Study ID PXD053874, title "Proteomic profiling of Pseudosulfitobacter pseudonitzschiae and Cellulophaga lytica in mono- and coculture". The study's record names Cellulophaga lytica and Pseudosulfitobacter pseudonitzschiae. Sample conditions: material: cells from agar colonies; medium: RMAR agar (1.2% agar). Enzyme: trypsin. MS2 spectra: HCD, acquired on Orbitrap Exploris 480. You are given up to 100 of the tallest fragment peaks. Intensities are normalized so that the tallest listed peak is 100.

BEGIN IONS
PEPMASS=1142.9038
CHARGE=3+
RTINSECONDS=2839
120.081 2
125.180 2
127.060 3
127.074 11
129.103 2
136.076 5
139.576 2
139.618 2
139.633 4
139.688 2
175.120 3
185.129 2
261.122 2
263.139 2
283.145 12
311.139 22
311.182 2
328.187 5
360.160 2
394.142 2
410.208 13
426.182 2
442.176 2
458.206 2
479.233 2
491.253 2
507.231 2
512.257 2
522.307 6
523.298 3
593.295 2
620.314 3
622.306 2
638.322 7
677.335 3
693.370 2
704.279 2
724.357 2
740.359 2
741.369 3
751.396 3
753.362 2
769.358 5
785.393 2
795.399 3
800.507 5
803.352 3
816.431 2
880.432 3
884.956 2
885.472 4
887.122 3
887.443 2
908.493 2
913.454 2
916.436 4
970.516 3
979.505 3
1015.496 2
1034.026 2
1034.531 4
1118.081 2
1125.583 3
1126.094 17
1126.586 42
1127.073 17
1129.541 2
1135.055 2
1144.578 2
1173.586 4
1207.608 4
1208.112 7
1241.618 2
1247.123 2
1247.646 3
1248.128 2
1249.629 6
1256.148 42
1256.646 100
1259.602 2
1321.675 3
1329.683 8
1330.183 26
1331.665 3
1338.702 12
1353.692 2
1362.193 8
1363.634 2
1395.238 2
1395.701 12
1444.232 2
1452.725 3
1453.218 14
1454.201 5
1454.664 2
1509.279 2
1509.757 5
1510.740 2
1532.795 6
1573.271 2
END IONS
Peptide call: FYVLDMFPYPSGAGLHVGHPLGYIASDIYAR (0.99)
Elemental formula: C163H232N38O42S
Precursor error: -0.3 ppm
Share of listed intensity explained: 68%
Bonds covered: 20 of 30
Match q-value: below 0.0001
From protein: Leucine--tRNA ligase (leuS, F0RDI9)
Residues: 33-63
Observed mass: 3425.690 Da
Ions assigned:
y24(2+) M+1: 1256.65
y22(2+) M+1: 1126.59
y24(2+): 1256.15
b2: 311.14
y22(2+): 1126.09
b27(2+): 1453.22
b3: 410.21
b26(2+): 1395.70
y12: 1338.70
a2: 283.15
y25(2+): 1329.68
y23(2+) M+1: 1208.11
b5: 638.32
y4: 522.31
y14: 1532.80
b28(2+): 1509.76
b6: 769.36
imm(Y): 136.08
VLD internal: 328.19
y20(2+) M+1: 1034.53
b7: 916.44
y23(2+): 1207.61
b5-H2O: 620.31
y7: 795.40
y1: 175.12
a6: 741.37
b4: 523.30
y12-NH3: 1321.68
y24-NH3(2+): 1247.65
y27(2+): 1452.73
DMF internal: 394.14
YVLD internal: 491.25
imm(F): 120.08
LDM internal: 360.16
y28(2+): 1509.28
b27-H2O(2+): 1444.23
y8: 908.49
y6: 724.36
LDMF internal: 507.23
y16(2+): 884.96
y15(2+): 816.43
y20(2+): 1034.03
y24-H2O(2+): 1247.12